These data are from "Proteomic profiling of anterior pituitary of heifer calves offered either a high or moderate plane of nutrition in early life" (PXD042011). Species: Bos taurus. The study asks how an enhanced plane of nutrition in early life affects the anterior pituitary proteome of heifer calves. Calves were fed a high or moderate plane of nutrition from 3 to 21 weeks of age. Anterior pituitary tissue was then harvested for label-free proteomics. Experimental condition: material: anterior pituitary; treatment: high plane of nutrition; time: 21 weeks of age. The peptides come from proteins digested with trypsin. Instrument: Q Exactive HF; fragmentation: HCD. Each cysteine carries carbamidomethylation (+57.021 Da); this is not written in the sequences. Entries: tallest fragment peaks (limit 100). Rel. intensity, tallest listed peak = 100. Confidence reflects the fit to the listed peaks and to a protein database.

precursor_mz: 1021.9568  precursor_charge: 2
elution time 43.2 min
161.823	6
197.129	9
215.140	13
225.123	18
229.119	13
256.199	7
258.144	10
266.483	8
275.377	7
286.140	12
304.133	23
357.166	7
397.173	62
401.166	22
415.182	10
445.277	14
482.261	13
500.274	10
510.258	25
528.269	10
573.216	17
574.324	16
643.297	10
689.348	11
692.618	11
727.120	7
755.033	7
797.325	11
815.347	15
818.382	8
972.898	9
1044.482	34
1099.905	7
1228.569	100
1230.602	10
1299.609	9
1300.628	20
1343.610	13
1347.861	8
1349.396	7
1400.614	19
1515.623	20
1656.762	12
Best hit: ELGDLDGDPSPEEDEGIQK, probability 99%
Modified residues: none; Formula: C84H131N21O38; Monoisotopic mass: 2041.8964 Da; Precursor error: +1.3 ppm; Share of listed intensity explained: 70%; From protein: Protein canopy homolog 3 (CNPY3, Q0P5N1); Position in protein: 252-270; Species: Bos taurus; Neutral mass: 2041.899 Da; Residues the ladder does not order: E1-D4, P9-S10, P11-E12, G16-K19
Interpreted peaks:
445.277  y4
574.324  y5
689.348  y6
818.382  y7
1044.482  y9
1228.569  y11
1343.610  y12
1400.614  y13
1515.623  y14
415.182  b4
528.269  b5
643.297  b6
815.347  b8
258.144  y2-NH3
225.123  b2-H2O
397.173  b4-H2O
510.258  b5-H2O
797.325  b8-H2O
215.140  a2
500.274  a5
229.119  int DL
286.140  int LGD
401.166  int GDLD